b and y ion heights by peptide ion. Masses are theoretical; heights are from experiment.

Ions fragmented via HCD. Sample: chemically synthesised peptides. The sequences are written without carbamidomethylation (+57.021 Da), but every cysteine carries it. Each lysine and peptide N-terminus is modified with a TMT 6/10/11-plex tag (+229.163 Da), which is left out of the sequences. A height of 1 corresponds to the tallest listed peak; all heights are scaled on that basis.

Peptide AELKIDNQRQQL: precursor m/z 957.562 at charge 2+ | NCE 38
301.207=0.150 [b1]
430.250=0.250 [b2]
543.334=0.100 [b3]
544.320=0.070 [y4]
564.855=0.220 [b6²⁺]
621.877=0.040 [b7²⁺]
672.379=0.070 [y5]
685.906=0.070 [b8²⁺]
686.399=0.070 [y9²⁺]
742.941=0.270 [y10²⁺]
763.956=0.210 [b9²⁺]
786.422=1.000 [y6]
807.462=0.060 [y11²⁺]
827.986=0.100 [b10²⁺]
892.015=0.130 [b11²⁺]
900.592=0.200 [b4]
1013.676=0.060 [b5]
1014.533=0.110 [y8]
1128.703=0.440 [b6]
1242.746=0.050 [b7]
1371.791=0.090 [y9]
1484.875=0.060 [y10]
1613.917=0.040 [y11]

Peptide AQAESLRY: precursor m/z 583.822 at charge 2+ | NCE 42
182.081=0.070 [y1]
301.207=0.380 [b1]
338.182=0.100 [y2]
429.266=0.630 [b2]
451.266=0.060 [y3]
493.285=0.100 [b7²⁺]
500.303=0.630 [b3]
538.298=0.310 [y4]
629.346=1.000 [b4]
667.341=0.060 [y5]
716.378=0.920 [b5]
738.378=0.150 [y6]
829.462=0.210 [b6]
866.437=0.120 [y7]

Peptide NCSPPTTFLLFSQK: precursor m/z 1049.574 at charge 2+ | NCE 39
344.213=0.620 [b1]
376.276=0.690 [y1]
504.244=0.850 [b2]
504.334=0.340 [y2]
591.276=1.000 [b3]
591.366=0.610 [y3]
688.329=0.050 [b4]
738.435=0.570 [y4]
754.440=0.180 [y11²⁺]
851.519=0.350 [y5]
886.429=0.120 [b6]
964.603=0.210 [y6]
987.477=0.200 [b7]
1111.671=0.110 [y7]
1134.545=0.200 [b8]
1212.719=0.080 [y8]
1247.629=0.190 [b9]
1313.767=0.040 [y9]
1360.713=0.130 [b10]
1410.819=0.130 [y10]
1507.872=0.270 [y11]
1722.872=0.020 [b13]
1754.935=0.010 [y13]

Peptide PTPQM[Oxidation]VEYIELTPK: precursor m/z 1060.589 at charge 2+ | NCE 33
376.276=0.330 [y1]
428.271=0.380 [b2]
473.328=1.000 [y2]
574.376=0.220 [y3]
653.382=0.070 [b4]
687.460=0.100 [y4]
800.417=0.040 [b5]
816.503=0.100 [y5]
899.486=0.040 [b6]
929.587=0.050 [y6]
1092.650=0.050 [y7]
1191.592=0.030 [b8]
1221.693=0.040 [y8]
1304.676=0.030 [b9]
1320.761=0.020 [y9]
1433.718=0.020 [b10]
1546.802=0.020 [b11]
1647.850=0.030 [b12]

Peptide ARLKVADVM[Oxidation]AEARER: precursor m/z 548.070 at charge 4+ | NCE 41
175.119=0.621 [y1]
266.154=1.000 [y4²⁺]
304.162=0.069 [y2]
330.675=0.034 [y5²⁺]
366.193=0.172 [y6²⁺]
404.932=0.724 [b7³⁺]
437.955=0.069 [b8³⁺]
489.245=0.034 [y8²⁺]
513.863=0.034 [b5²⁺]
531.300=0.069 [y4]
549.382=0.034 [b6²⁺]
606.895=0.862 [b7²⁺]
629.373=0.034 [b13³⁺]
660.342=0.034 [y5]
731.379=0.069 [y6]

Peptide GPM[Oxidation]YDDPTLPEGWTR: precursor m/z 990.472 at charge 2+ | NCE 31
175.119=0.037 [y1]
287.192=0.074 [b1]
519.267=0.148 [y4]
745.363=0.259 [y6]
809.370=0.111 [b5]
924.397=0.407 [b6]
1056.547=1.000 [y9]
1171.574=0.222 [y10]
1235.582=0.074 [b9]